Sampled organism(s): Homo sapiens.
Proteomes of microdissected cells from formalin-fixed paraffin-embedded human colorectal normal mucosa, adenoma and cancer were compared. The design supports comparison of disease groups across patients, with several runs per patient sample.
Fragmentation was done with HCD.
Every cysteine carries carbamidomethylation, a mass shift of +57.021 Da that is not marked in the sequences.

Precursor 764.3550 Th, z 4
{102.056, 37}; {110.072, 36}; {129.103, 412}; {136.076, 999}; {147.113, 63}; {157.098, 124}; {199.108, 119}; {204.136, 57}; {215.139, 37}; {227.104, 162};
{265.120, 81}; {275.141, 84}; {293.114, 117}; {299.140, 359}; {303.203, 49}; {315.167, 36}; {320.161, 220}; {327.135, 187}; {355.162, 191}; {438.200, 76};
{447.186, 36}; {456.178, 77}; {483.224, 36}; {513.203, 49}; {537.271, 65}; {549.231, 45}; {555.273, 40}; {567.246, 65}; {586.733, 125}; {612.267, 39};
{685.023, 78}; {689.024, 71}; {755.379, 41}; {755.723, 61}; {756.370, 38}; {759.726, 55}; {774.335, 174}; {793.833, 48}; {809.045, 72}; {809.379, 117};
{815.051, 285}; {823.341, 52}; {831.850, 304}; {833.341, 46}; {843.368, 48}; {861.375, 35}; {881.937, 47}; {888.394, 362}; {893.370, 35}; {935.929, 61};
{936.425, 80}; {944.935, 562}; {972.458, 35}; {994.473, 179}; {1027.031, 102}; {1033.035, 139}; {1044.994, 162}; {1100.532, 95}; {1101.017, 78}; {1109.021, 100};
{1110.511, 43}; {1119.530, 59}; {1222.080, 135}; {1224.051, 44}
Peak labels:
147.113,y1
204.136,y2
303.203,y3
861.375,y7
774.335,y12^2
831.850,y13^2
888.394,y14^2
944.935,y15^2
994.473,y16^2
1044.994,y17^2
1109.021,y18^2
1222.080,y20^2
815.051,y20^3
157.098,b2
320.161,b3
483.224,b4
612.267,b5
843.368,y7-H2O
823.341,y13-NH3^2
935.929,y15-H2O^2
936.425,y15-NH3^2
129.103,a2
199.108,int. EP-CO
227.104,int. EP
265.120,int. YE-CO
293.114,int. YE
299.140,int. YY-CO
327.135,int. YY
355.162,int. PEQ
456.178,int. YYE
102.056,imm E
110.072,imm H
136.076,imm Y
Possible peptides:
1. GVYYEPEQTVLIDNCRQQCTCHVGK (0.99)
PTMs: only the fixed ones
Elemental formula: C128H200N38O43S3
Calculated monoisotopic mass: 3053.3794 Da
Share of listed intensity explained: 75%
Backbone bonds with an ion: 15 of 24
Source protein: IgGFc-binding protein (FCGBP, Q9Y6R7)
Residues: 3993-4017
Observed mass: 3053.391 Da
Residues whose order the peaks leave open: G1-V2, P6-E7, N14-Q18, C19-H22